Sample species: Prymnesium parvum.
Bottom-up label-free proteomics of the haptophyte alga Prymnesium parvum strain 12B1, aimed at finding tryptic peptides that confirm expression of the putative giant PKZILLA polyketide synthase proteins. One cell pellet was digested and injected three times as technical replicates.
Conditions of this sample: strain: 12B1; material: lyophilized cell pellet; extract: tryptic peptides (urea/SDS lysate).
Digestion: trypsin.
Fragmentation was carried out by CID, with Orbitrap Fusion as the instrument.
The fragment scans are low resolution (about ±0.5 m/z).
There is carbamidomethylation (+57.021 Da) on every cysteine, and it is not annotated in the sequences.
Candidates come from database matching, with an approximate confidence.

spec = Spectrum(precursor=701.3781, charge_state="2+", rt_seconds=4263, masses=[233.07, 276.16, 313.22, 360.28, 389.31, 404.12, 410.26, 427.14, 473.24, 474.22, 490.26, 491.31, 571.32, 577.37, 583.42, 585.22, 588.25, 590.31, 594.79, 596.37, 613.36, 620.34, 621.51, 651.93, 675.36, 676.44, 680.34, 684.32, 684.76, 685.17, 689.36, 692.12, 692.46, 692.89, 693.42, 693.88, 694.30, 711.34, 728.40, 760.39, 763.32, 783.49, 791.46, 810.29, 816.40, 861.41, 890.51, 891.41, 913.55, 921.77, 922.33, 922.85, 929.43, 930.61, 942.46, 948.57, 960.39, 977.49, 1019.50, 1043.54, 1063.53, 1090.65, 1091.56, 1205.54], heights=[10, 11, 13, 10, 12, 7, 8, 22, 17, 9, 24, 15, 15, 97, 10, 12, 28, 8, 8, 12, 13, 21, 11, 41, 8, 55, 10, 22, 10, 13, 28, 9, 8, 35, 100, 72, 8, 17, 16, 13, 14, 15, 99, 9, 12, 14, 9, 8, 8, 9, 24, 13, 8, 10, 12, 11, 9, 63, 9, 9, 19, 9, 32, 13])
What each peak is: 313.22 is b3 | 360.28 is y3 | 473.24 is y4 | 620.34 is y5 | 621.51 is y5 isotope | 692.46 is precursor-18(2+) | 711.34 is b7 | 890.51 is y8 | 929.43 is b9
Likeliest peptide: AQLAQQAAFLQGR
Assignment confidence: good
Modified residues: none | Chemical formula: C61H100N20O18 | Precursor error: -7.7 ppm | Explained intensity: 9% | Backbone bonds with an ion: 6 of 12 | Observed mass: 1400.742 Da